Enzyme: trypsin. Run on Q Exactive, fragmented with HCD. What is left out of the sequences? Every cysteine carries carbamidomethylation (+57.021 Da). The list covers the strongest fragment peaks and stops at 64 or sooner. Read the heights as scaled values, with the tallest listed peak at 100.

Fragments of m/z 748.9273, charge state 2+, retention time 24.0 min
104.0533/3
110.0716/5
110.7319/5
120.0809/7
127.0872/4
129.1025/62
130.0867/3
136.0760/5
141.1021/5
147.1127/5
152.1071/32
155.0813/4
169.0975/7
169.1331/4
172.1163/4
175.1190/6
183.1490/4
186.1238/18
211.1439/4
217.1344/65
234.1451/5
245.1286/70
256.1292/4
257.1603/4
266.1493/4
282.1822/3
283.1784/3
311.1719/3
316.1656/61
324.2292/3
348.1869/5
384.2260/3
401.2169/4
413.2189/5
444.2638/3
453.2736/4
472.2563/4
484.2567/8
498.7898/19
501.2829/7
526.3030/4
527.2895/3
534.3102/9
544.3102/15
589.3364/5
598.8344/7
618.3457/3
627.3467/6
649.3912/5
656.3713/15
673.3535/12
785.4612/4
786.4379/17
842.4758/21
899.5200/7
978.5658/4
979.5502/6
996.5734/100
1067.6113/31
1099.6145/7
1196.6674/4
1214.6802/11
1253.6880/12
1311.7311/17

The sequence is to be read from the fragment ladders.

The 2+ precursor ion, m/z 748.9273, has neutral mass 1495.840 Da.

y series, read from the C-terminus, beginning at water plus a proton (19.018):
y1 147.1127: +128.0949 = K
y2 234.1451: +87.0324 = S
y3 348.1869: +114.0418 = N
y(n) 544.3102: +196.1233 = a gap that fits P + V (order open)
y(n) 673.3535: +129.0433 = E
y(n) 786.4379: +113.0844 = L/I
y(n) 899.5200: +113.0821 = L/I
y(n) 996.5734: +97.0534 = P
y(n) 1067.6113: +71.0379 = A
y(n) 1214.6802: +147.0689 = F
y(n) 1311.7311: +97.0509 = P
Taking the last y ion from MH+ leaves 185.12 = a gap that fits G + K (order open)

Reading the b ions from the N-terminus, with a proton (1.007) as the start:
b2 186.1238: +185.1165 = a gap that fits G + K (order open)
b3 283.1784: +97.0546 = P
b5 501.2829: +218.1045 = a gap that fits A + F (order open)

Result: {185.1165}PFAPLLE{196.1233}NSK, incomplete where a mass is shown. Any L could be I.

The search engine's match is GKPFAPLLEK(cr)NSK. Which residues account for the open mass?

The gap of 185.1165 is GK, calculated 185.116.
The gap of 196.1233 is K(cr), calculated 196.121.
Calculated mass 1495.840 Da; observed 1495.840 Da.

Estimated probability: 99%
Assigned peaks: 120.08 is Imm-F; 129.10 is y1-H2O+; 130.09 is y1-NH3+; 147.11 is y1+; 169.10 is b2-NH3+; 183.15 is internal PL-CO; 186.12 is b2+; 211.14 is internal PL; 217.13 is internal PF-CO; 234.15 is y2+; 245.13 is internal PF; 266.15 is b3-NH3+; 282.18 is internal APL; 283.18 is b3+; 311.17 is internal K(cr)N; 316.17 is internal PFA; 324.23 is internal PLL; 348.19 is y3+; 413.22 is b4-NH3+; 444.26 is internal KPFA; 453.27 is internal PLLE; 484.26 is b5-NH3+; 498.79 is y8++; 501.28 is b5+; 526.30 is y4-H2O+; 534.31 is y9++; 544.31 is y4+; 598.83 is y10-H2O++; 649.39 is internal PLLEK(cr); 656.37 is y11++; 673.35 is y5+; 786.44 is y6+; 899.52 is y7+; 978.57 is y8-H2O+; 979.55 is y8-NH3+; 996.57 is y8+; 1067.61 is y9+; 1196.67 is y10-H2O+; 1214.68 is y10+; 1311.73 is y11+